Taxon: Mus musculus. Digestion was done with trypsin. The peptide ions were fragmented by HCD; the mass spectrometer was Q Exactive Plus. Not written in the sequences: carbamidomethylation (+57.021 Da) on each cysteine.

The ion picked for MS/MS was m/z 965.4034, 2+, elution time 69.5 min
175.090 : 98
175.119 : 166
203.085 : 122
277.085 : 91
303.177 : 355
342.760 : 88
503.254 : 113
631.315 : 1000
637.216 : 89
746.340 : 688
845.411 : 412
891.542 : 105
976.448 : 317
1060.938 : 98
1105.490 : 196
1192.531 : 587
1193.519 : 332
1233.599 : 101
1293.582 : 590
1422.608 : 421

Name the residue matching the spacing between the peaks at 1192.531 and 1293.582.
Between the peaks lies a gap of 101.051, matching threonine (T), for which the residue mass is 101.048.

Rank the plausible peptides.
1. MAGTM[Oxidation]ETSEMVN[Deamidated]GAAEQR, 0.95

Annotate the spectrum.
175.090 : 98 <a2>
175.119 : 166 <y1>
203.085 : 122 <b2>
277.085 : 91 <int M[Oxidation]E>
303.177 : 355 <y2>
342.760 : 88 <?>
503.254 : 113 <y4>
631.315 : 1000 <y6>
637.216 : 89 <?>
746.340 : 688 <y7>
845.411 : 412 <y8>
891.542 : 105 <?>
976.448 : 317 <y9>
1060.938 : 98 <?>
1105.490 : 196 <y10>
1192.531 : 587 <y11>
1193.519 : 332 <?>
1233.599 : 101 <?>
1293.582 : 590 <y12>
1422.608 : 421 <y13>

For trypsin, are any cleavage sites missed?
Missed cleavages: none.

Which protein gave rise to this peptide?
Spectrin beta chain, non-erythrocytic 1 (Sptbn1, Q62261), residues 2140 to 2157.